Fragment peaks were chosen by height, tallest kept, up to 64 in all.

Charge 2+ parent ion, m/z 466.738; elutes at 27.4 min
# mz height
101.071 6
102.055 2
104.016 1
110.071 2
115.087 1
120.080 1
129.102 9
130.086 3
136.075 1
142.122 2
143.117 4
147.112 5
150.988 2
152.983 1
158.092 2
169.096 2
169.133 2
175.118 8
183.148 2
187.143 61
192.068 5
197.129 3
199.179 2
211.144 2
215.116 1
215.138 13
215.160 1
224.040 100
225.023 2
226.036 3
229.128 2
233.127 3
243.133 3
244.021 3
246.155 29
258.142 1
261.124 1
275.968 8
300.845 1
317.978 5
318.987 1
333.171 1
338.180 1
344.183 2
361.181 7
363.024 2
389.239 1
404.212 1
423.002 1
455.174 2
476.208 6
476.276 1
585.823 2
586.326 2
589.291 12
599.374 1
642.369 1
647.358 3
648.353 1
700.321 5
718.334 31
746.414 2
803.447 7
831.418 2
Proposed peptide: TLELDDAR
P(correct): 99%
Not ruled out: nothing close
PTMs: none | Share of listed intensity explained: 47% | Bond coverage: 7 of 7 | Precursor neutral mass: 931.461 Da
Ions assigned: Imm-E (102.055), y_1-NH3 (158.092), y_1 (175.118), a_2 (187.143), b_2-H2O (197.129), b_2 (215.138), y_2-NH3 (229.128), int(LE) (243.133), y_2 (246.155), b_3 (344.183), y_3 (361.181), y_4 (476.208), y_5 (589.291), y_6-H2O (700.321), y_6 (718.334), y_7 (831.418)

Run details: Enzymatic digestion was performed using trypsin. Spectrometer: Q Exactive HF.